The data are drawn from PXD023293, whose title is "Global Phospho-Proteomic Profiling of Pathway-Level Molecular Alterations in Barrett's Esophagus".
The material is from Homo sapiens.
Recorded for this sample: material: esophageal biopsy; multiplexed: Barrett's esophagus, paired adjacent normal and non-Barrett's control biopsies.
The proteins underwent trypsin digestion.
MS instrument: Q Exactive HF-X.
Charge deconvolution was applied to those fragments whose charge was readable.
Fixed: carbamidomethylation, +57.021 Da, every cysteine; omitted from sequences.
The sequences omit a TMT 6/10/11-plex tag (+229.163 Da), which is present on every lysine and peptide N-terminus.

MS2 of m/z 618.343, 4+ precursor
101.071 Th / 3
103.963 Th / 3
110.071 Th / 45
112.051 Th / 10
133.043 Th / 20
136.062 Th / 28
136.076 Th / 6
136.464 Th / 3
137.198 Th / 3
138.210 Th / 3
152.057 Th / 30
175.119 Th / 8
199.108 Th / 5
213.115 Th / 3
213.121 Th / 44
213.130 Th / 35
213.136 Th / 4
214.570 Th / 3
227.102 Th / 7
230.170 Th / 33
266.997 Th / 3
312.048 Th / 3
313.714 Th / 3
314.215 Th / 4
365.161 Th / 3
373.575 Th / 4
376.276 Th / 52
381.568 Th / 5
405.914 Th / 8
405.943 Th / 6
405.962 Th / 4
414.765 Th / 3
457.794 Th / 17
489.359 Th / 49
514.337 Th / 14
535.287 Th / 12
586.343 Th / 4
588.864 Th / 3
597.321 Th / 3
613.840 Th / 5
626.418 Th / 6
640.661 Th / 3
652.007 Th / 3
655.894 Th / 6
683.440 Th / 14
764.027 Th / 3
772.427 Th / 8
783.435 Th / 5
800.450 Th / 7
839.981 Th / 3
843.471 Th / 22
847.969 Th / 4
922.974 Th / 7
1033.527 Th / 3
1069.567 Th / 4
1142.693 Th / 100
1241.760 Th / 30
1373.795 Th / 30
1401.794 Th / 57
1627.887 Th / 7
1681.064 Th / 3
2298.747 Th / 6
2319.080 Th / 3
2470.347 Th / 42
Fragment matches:
376.276: y(1)
489.359: y(2)
626.418: y(3)
313.714: y(3)++
683.440: y(4)
843.471: y(5)
1069.567: y(7)
535.287: y(7)++
457.794: b(4)++
514.337: b(5)++
1142.693: b(6)
1241.760: b(7)
1401.794: b(8)
1627.887: b(10)
922.974: b(12)++
1373.795: a(8)
613.840: precursor-H2O++++
2470.347: precursor
199.108: int PE-CO
227.102: int PE
110.071: H immonium
133.043: C(cam) immonium
230.170: whole tag
Match: VKNNIDVCPECGHLK
Probability: 0.99
Calculated mass: 2469.3441 Da
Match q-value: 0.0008
Protein: Large ribosomal subunit protein bL32m (MRPL32, Q9BYC8)
Location: 103-117
Species: Homo sapiens